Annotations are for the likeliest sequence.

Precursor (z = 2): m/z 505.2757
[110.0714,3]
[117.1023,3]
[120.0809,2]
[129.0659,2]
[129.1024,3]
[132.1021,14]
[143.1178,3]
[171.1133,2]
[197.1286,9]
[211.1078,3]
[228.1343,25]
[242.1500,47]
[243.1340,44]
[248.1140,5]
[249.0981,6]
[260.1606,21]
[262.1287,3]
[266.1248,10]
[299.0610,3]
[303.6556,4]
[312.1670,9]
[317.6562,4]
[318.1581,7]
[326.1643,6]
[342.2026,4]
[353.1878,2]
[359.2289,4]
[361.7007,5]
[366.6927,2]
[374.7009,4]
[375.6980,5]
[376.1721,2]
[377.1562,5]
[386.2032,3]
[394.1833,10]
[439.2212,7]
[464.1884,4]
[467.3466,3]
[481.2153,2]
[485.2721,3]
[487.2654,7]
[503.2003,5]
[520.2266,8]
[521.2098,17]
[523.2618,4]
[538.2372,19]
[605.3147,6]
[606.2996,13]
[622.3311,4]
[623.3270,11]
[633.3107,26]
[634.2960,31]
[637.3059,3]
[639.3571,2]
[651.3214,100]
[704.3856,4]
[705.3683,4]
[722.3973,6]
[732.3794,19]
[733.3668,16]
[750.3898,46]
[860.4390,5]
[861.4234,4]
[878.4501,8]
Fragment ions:
y1 +L	132.1021
y2 +Q	260.1606
y3 +V	359.2289
b2 +QH	266.1248
b3 +Q	394.1833
b4 +S	481.2153
b5 +G	538.2372
b6 +I	651.3214
b6^2	326.1643
b7 +V	750.3898
b7^2	375.6980
b8 +Q	878.4501
y2-H2O	242.1500
y2-NH3	243.1340
y3-NH3	342.2026
b2-H2O	248.1140
b2-NH3	249.0981
b3-H2O	376.1721
b3-NH3	377.1562
b4-NH3	464.1884
b5-H2O	520.2266
b5-NH3	521.2098
b6-H2O	633.3107
b6-NH3	634.2960
b7-H2O	732.3794
b7-NH3	733.3668
b7-H2O^2	366.6927
b8-H2O	860.4390
b8-NH3	861.4234
a6	623.3270
a7	722.3973
internal-GI-CO	143.1178
internal-GI	171.1133
internal-VQ	228.1343
internal-QSGI	386.2032
imm H	110.0714
Leading candidate: QHQSGIVQL, confident
Modified residues: none
Chemical formula: C43H72N14O14
Precursor error: +1.6 ppm
Intensity explained: 81%
Cleavages seen: 7 of 8
Protein match: Angio-associated migratory cell protein (AAMP, Q13685)
Protein positions: 356-364
Protein's organism: Homo sapiens
Order not fixed by the main ion series: Q1-H2

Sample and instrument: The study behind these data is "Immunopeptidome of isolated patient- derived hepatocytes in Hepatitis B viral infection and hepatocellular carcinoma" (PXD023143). Taxon: Homo sapiens. Experimental condition: extract: HLA-I bound peptides (immunoprecipitation). Prep note: protease digestion skipped. These are HCD spectra acquired on Orbitrap Fusion Lumos.